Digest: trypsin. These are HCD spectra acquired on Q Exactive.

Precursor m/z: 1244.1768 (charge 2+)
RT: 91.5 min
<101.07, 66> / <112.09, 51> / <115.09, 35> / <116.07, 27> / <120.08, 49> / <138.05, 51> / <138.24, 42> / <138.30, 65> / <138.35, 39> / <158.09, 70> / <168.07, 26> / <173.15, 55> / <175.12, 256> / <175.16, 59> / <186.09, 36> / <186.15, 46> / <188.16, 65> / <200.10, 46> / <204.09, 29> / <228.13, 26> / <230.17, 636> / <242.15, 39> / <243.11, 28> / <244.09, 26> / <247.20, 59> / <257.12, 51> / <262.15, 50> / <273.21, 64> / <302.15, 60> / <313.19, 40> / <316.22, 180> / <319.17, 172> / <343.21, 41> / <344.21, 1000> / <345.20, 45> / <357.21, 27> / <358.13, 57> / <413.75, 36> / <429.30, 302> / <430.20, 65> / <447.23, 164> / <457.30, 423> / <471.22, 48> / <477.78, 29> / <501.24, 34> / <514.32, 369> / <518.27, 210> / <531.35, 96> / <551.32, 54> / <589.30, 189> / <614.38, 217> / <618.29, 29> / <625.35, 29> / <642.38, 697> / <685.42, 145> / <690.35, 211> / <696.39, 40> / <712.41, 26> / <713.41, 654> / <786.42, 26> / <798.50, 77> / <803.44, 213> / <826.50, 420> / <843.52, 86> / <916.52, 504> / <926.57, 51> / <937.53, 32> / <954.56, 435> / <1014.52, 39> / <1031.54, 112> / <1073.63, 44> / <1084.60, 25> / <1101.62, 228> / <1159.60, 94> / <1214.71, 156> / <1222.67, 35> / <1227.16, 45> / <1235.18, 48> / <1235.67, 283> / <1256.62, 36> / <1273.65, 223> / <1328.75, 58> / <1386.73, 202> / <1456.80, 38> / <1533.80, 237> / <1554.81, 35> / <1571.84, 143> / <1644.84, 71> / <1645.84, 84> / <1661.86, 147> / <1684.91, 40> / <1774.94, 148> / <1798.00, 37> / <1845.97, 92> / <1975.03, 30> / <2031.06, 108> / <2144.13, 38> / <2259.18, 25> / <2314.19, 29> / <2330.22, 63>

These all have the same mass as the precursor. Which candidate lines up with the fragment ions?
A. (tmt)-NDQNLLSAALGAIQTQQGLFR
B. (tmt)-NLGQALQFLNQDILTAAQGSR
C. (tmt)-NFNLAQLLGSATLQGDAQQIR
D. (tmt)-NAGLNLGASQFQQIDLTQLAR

B fits best.

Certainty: 0.99
Ion assignments: 344.21 [b(1)] | 642.38 [b(4)] | 713.41 [b(5)] | 230.17 [tag ion] | 916.52 [y(9)] | 954.56 [b(7)] | 457.30 [b(2)] | 826.50 [b(6)] | 514.32 [b(3)] | 429.30 [a(2)] | 1235.67 [precursor-NH3²⁺] | 175.12 [y(1)] | 1533.80 [y(14)] | 1101.62 [b(8)] | 1273.65 [y(12)] | 614.38 [a(4)] | 803.44 [y(8)] | 690.35 [y(7)] | 518.27 [y(5)] | 1386.73 [y(13)] | 589.30 [y(6)] | 316.22 [a(1)] | 319.17 [y(3)] | 447.23 [y(4)] | 1214.71 [b(9)] | 1774.94 [y(16)] | 1661.86 [y(15)] | 685.42 [a(5)] | 1571.84 [b(12)] | 1031.54 [y(10)] | 2031.06 [y(19)] | 1159.60 [y(11)] | 1845.97 [y(17)] | 1645.84 [y(15)-NH3 iso1] | 798.50 [a(6)] | 1644.84 [y(15)-NH3] | 158.09 [y(1)-NH3] | 101.07 [imm Q] | 430.20 [y(4)-NH3] | 302.15 [y(3)-NH3] | 1328.75 [b(10)] | 358.13 [internal-NQD] | 257.12 [internal-GQA] | 112.09 [imm R-NH3] | 262.15 [y(2)] | 120.08 [imm F] | 471.22 [internal-LNQD] | 1235.18 [precursor-H2O²⁺] | 200.10 [internal-QA] | 1073.63 [a(8)] | 696.39 [b(5)-NH3] | 313.19 [internal-QAL] | 1684.91 [b(13)] | 242.15 [internal-LQ] | 1014.52 [y(10)-NH3] | 2144.13 [y(20)] | 1456.80 [b(11)] | 1798.00 [b(14)] | 1256.62 [y(12)-NH3] | 186.09 [internal-GQ] | 1554.81 [b(12)-NH3] | 501.24 [y(5)-NH3] | 937.53 [b(7)-NH3] | 625.35 [b(4)-NH3] | 243.11 [internal-NQ] | 357.21 [internal-LTAA] | 244.09 [internal-QD] | 228.13 [internal-LN] | 1084.60 [b(8)-NH3]